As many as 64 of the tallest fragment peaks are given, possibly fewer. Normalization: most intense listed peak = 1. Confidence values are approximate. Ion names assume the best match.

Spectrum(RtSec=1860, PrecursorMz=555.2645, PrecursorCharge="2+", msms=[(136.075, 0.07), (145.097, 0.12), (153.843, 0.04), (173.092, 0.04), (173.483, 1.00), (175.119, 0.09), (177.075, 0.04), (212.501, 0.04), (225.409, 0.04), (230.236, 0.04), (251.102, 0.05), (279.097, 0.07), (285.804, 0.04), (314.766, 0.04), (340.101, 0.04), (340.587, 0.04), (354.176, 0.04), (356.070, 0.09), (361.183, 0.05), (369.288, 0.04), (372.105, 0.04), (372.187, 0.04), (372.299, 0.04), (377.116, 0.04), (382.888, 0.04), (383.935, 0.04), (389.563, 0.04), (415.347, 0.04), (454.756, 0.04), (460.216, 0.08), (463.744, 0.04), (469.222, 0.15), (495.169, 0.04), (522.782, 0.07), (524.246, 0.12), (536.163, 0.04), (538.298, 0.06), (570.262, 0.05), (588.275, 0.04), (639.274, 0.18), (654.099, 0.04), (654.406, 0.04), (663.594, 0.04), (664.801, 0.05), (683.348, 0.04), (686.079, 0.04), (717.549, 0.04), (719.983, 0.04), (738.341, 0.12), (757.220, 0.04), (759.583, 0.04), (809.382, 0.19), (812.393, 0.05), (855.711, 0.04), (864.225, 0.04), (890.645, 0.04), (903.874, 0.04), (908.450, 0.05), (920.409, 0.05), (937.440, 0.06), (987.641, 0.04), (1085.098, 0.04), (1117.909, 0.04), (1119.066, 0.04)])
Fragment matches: y1 +R (175.12) | y3 +AD (361.18) | y4 +Y (524.25) | y5 +D (639.27) | y6 +V (738.34) | y7 +A (809.38) | y8 +Q (937.44) | y8++ (469.22) | b2 +TA (173.09) | b4 +QA (372.19) | y8-NH3 (920.41) | y8-H2O++ (460.22) | b4-H2O (354.18) | a2 (145.10) | imm. Y (136.08)
What it could be:
  TAQAVDYADR | near certain
Theoretical neutral mass: 1108.5149 Da
Bond coverage: 7 of 9
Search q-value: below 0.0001
Order not fixed by the main ion series: T1-A2, A8-D9

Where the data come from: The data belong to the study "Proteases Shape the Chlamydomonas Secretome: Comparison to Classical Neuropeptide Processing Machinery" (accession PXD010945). Species: Chlamydomonas reinhardtii. The digest was prepared with trypsin. Note that the data were acquired on Orbitrap Fusion with HCD fragmentation.